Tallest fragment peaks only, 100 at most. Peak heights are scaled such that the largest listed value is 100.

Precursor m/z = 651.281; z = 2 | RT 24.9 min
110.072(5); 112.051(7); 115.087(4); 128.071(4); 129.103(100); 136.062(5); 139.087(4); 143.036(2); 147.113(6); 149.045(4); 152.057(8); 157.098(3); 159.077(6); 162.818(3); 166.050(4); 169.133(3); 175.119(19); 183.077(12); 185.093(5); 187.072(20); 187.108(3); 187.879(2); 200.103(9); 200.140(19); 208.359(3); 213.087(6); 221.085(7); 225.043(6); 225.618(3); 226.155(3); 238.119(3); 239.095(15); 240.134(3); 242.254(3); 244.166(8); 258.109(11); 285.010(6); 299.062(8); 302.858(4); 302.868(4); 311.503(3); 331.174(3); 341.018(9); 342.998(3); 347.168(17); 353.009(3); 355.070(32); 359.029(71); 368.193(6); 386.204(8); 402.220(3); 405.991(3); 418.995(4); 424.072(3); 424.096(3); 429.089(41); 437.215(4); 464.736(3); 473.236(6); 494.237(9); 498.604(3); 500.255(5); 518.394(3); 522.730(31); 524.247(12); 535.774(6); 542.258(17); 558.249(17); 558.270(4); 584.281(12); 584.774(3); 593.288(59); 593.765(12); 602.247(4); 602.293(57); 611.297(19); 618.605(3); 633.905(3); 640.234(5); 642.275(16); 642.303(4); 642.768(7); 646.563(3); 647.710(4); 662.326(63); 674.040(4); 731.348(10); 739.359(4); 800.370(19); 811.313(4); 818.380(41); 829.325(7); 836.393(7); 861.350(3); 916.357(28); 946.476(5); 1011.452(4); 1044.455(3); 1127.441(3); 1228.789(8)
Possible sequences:
  DAAKSS[+79.9663]PAFGDR 99%
Chemical formula: C51H81N16O22P
Theoretical neutral mass: 1300.5449 Da
Share of listed intensity explained: 39%
Bond coverage: 9 of 11
Annotation:
175.119 → y_1
347.168 → y_3
494.237 → y_4
662.326 → y_6
829.325 → y_7
916.357 → y_8
1044.455 → y_9
522.730 → y_9++
558.249 → y_10++
593.765 → y_11++
187.072 → b_2
258.109 → b_3
386.204 → b_4
473.236 → b_5
640.234 → b_6
1127.441 → b_11
731.348 → y_7-H3PO4
811.313 → y_7-H2O
818.380 → y_8-H3PO4
946.476 → y_9-H3PO4
368.193 → b_4-H2O
542.258 → b_6-H3PO4
159.077 → a_2
602.293 → precursor-H3PO4++
642.275 → precursor-H2O++
642.768 → precursor-NH3++

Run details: In terms of species, the sample is from Homo sapiens. Sample conditions: material: brain tissue, entorhinal cortex; clinical group: Alzheimer's disease (Braak stage III-IV); extract: Fe(III)-IMAC phosphopeptide enrichment. Cleaved with trypsin. Measured on Q Exactive HF (HCD).